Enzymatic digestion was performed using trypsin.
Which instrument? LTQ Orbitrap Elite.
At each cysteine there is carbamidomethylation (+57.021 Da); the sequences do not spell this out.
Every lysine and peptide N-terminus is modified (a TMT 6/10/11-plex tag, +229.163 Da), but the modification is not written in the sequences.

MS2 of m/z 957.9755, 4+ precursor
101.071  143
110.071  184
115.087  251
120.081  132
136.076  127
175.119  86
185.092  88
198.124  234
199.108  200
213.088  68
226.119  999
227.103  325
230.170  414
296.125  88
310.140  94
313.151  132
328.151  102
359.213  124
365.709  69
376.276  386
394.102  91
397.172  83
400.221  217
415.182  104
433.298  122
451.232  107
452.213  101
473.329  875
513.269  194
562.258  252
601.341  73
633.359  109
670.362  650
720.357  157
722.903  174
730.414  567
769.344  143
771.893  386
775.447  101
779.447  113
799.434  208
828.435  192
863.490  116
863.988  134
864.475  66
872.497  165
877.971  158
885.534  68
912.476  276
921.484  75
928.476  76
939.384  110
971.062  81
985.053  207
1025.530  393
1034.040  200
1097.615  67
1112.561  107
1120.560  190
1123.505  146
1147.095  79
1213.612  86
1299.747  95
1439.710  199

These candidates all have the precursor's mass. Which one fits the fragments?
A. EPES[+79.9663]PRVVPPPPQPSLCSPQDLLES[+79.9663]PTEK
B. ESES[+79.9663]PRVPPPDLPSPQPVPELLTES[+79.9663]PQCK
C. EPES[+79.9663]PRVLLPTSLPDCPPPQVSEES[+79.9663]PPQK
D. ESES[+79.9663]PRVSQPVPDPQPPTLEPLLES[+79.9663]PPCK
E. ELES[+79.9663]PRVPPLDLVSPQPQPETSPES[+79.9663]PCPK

E.

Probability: 0.99
Identified fragments: imm. Q = 101.071; int(SP) = 185.092; int(PQ-CO) = 198.124; int(PE-CO) = 199.108; int(PQ) = 226.119; int(PE) = 227.103; cleaved tag = 230.170; int(PET-H2O) = 310.140; int(SPQ) = 313.151; int(PET) = 328.151; b1 = 359.213; y4²⁺ = 365.709; y1 = 376.276; int(ES[+79.9663]P) = 394.102; y5-H3PO4²⁺ = 400.221; int(PETS) = 415.182; int(PQPQ) = 451.232; int(PQPE) = 452.213; y2 = 473.329; y7-H3PO4²⁺ = 513.269; y7²⁺ = 562.258; b3 = 601.341; y3 = 633.359; b4-H3PO4 = 670.362; y11-H3PO4²⁺ = 720.357; b11-H3PO4²⁺ = 722.903; y4 = 730.414; y11²⁺ = 769.344; b11²⁺ = 771.893; b12-H3PO4²⁺ = 779.447; y5-H3PO4 = 799.434; b12²⁺ = 828.435; b14-H3PO4²⁺ = 872.497; b13²⁺ = 877.971; b14-H2O²⁺ = 912.476; b14²⁺ = 921.484; y6-H3PO4 = 928.476; b16-H3PO4²⁺ = 985.053; y7-H3PO4 = 1025.530; b16²⁺ = 1034.040; b18-H3PO4²⁺ = 1097.615; y8-H3PO4 = 1112.561; b7 = 1120.560; y7 = 1123.505; y9-H3PO4 = 1213.612; y11-H3PO4 = 1439.710